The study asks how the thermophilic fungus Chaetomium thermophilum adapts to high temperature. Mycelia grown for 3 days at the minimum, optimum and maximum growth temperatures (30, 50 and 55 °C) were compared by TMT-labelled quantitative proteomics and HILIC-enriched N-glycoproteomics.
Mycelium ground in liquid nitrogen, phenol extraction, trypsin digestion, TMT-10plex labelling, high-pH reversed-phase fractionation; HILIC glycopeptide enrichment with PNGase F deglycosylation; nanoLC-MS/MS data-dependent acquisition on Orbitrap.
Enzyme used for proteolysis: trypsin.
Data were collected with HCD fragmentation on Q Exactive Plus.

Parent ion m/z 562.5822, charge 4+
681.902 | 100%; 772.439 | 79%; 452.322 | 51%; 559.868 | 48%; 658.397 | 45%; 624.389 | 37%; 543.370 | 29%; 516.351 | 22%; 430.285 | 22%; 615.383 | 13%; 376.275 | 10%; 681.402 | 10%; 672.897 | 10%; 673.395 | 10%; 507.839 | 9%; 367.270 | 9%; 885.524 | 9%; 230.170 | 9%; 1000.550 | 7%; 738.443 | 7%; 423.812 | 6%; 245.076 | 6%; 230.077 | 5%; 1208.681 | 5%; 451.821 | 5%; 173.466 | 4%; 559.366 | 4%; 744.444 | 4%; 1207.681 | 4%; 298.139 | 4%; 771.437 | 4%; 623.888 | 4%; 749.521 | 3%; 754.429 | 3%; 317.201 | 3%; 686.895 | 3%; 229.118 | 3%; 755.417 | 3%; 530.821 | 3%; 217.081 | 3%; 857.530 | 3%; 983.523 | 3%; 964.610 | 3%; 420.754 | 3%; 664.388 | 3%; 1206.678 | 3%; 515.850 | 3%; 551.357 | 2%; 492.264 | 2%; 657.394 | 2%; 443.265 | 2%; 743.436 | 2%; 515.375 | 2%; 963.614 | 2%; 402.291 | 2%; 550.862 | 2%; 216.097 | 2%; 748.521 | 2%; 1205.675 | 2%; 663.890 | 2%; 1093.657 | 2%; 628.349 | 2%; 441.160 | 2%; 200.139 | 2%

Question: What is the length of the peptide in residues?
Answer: The peptide has 14 residues.

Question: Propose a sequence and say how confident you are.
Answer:
1) (+229.16)-SLIDNIDESQGLK(+229.16)K(+229.16) (99%)

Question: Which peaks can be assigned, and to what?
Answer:
681.902,y8²⁺
772.439,b5
452.322,y4²⁺
559.868,y6²⁺
658.397,b4
624.389,y7²⁺
543.370,b3
516.351,y5²⁺
430.285,b2
615.383,y7-H2O²⁺
376.275,y1
672.897,y8-H2O²⁺
673.395,y8-NH3²⁺
507.839,y5-NH3²⁺
367.270,y2²⁺
885.524,b6
230.170,tag ion
1000.550,b7
738.443,y9²⁺
423.812,y3²⁺
245.076,int. DE
230.077,int. DN
744.444,a5
754.429,b5-H2O
317.201,b1
229.118,int. ID
755.417,b5-NH3
217.081,int. ES
857.530,a6
983.523,b7-NH3
551.357,y6-NH3²⁺
515.375,a3
402.291,a2
550.862,y6-H2O²⁺
216.097,int. SQ

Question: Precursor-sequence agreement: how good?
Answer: Error -4.2 ppm vs. calculated m/z 562.5845.

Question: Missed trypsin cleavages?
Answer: 1, located after K13.

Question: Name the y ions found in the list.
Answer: y1, y2, y3, y4, y5, y6, y7, y8 and y9.

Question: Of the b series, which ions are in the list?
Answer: b1, b2, b3, b4, b5, b6 and b7.